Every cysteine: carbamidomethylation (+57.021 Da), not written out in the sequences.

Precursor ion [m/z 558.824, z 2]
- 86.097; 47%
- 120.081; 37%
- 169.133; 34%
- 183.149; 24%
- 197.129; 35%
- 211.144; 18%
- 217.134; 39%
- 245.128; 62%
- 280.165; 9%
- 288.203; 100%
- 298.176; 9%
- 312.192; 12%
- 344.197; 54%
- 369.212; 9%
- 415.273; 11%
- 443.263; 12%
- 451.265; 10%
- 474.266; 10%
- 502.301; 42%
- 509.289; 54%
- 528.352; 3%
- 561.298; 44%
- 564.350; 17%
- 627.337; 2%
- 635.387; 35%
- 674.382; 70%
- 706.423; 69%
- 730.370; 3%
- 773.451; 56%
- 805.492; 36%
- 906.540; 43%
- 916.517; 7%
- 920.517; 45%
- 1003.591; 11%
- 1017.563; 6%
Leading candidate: VPFVLSADLR
Estimated probability: 0.99
PTMs: none
Formula: C52H85N13O14
Explained intensity: 67%
Protein match: Electron transfer flavoprotein subunit beta (etfb-1, Q9TXI4)
Annotated peaks:
288.20,y2
474.27,y4
561.30,y5
674.38,y6
773.45,y7
920.52,y8
1017.56,y9
509.29,y9(2+)
197.13,b2
344.20,b3
443.26,b4
169.13,a2
415.27,a4
217.13,PF-CO internal
245.13,PF internal
86.10,imm L/I
120.08,imm F
Apparently also in the isolation window: LPTVAAIIYR/2 at m/z 558.84, with b2 211.14, b3 312.19, y3 451.27, y4 564.35, y5 635.39, y6 706.42, y7 805.49, y8 906.54, y9 1003.59

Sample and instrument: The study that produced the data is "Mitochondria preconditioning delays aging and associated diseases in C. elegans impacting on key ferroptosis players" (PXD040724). Origin (species): Caenorhabditis elegans. The peptides come from proteins digested with trypsin. Spectra were acquired on Q Exactive.